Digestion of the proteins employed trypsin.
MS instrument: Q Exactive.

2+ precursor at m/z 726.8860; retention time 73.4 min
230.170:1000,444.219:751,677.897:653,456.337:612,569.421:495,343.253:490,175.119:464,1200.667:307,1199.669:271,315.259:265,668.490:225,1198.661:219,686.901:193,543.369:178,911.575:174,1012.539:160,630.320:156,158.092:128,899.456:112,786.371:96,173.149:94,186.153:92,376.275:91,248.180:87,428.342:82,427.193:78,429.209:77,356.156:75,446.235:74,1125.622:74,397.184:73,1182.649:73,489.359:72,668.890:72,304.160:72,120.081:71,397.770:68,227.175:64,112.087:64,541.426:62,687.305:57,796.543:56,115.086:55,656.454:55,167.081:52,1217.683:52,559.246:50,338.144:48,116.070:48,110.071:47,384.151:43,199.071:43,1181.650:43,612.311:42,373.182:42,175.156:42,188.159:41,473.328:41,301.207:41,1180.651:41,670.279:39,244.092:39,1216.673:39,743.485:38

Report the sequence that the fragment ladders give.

For the precursor at m/z 726.8860 in charge state 2+, the neutral mass is 1451.757 Da.

b series from the N-terminal end, starting value H+ (1.007):
b1 343.253: +342.246 = L/I with the terminal +229.16
b2 456.337: +113.084 = L/I
b3 569.421: +113.084 = L/I
b4 668.490: +99.069 = V
b5 796.543: +128.053 = Q
b6 911.575: +115.032 = D
MH+ less water exceeds the last b ion by 523.18, corresponding to a gap of unknown composition

Putting the steps together: [+229.1629]-LLLVQD(523.18 Da). This is not a full sequence. Any L could be I.

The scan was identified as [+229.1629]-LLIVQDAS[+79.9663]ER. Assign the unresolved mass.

The gap of 523.18 is AS[+79.9663]ER, calculated 523.179.
Total: 1451.759 Da calculated, 1451.757 Da from the precursor.

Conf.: very strong
Peak identities: {"y1": 175.119, "y2": 304.160, "b1": 343.253, "b2": 456.337, "b3": 569.421, "b4": 668.490, "b5": 796.543, "b6": 911.575, "y1-NH3": 158.092, "y3-H3PO4": 373.182, "y4-H3PO4": 444.219, "y5-H3PO4": 559.246, "y6-H3PO4": 687.305, "y7-H3PO4": 786.371, "y8-H3PO4": 899.456, "y9-H3PO4": 1012.539, "a1": 315.259, "a2": 428.342, "a3": 541.426, "prec-H3PO4(2+)": 677.897, "internal LI": 227.175, "internal QD": 244.092, "immonium R-NH3": 112.087, "cleaved tag": 230.170}